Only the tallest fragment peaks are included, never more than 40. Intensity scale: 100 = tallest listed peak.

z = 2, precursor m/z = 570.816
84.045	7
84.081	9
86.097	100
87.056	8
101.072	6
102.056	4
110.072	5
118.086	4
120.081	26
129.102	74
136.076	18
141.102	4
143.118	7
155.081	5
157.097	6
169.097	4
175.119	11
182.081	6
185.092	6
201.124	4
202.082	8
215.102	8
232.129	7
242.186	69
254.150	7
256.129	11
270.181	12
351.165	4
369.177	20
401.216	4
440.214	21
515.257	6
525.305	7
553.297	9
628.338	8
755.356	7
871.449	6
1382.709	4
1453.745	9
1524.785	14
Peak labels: 118.086 -> y1, 232.129 -> y2, 871.449 -> y9, 157.097 -> b1, 270.181 -> b2, 215.102 -> y2-NH3, 129.102 -> a1, 242.186 -> a2, 155.081 -> int. PG, 201.124 -> int. LS, 202.082 -> int. SN, 254.150 -> int. PGV, 369.177 -> int. PGVD, 440.214 -> int. PGVDA, 553.297 -> int. PGVDAL, 86.097 -> Imm-L/I, 87.056 -> Imm-N
Suggested sequence: [+57.0215]-VLPGVDALSNV
Match confidence: possible, 40%
Next best: anything else - possible, 60%
Neutral mass: 1139.617 Da

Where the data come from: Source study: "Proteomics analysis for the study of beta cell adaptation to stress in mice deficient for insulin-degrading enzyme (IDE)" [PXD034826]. Organism(s): Mus musculus. Sample details: strain: NOD; material: pancreatic islets. The sample was digested using trypsin. MS/MS acquired on timsTOF. Fragments with a clear isotope pattern were recalculated as singly charged ions.